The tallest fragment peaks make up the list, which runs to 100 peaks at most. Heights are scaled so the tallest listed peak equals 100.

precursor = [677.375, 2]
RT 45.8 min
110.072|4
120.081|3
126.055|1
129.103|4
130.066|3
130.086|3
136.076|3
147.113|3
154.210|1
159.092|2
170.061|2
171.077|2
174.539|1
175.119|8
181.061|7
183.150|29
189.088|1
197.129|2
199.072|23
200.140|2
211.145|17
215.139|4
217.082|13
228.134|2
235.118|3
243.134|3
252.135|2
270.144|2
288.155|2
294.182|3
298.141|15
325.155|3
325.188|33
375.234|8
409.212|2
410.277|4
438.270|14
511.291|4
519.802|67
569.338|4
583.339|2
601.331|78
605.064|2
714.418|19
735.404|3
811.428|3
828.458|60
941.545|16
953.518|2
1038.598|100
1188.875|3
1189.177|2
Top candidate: ESVPLNLPESLR, probability 99%
Theoretical neutral mass: 1352.7300 Da | Backbone bonds with an ion: 8 of 11 | Protein's organism: Homo sapiens | Precursor neutral mass: 1352.735 Da | Residues the ladder does not order: E1-S2, P8-E9, S10-L11
Matched peaks: 175.119 = y1+, 183.150 = int PL-CO, 189.088 = a2+, 197.129 = int VP, 199.072 = b2-H2O+, 200.140 = int LN-CO, 211.145 = int PL, 217.082 = b2+, 228.134 = int LN, 288.155 = a3+, 298.141 = b3-H2O+, 325.188 = int PLN, 375.234 = y3+, 438.270 = int PLNL, 511.291 = y9-NH3++, 519.802 = y9++, 569.338 = y10++, 601.331 = y5+, 714.418 = y6+, 735.404 = b7-H2O+, 811.428 = y7-NH3+, 828.458 = y7+, 941.545 = y8+, 1038.598 = y9+

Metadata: The sample was obtained from Homo sapiens. Dissociation method: HCD.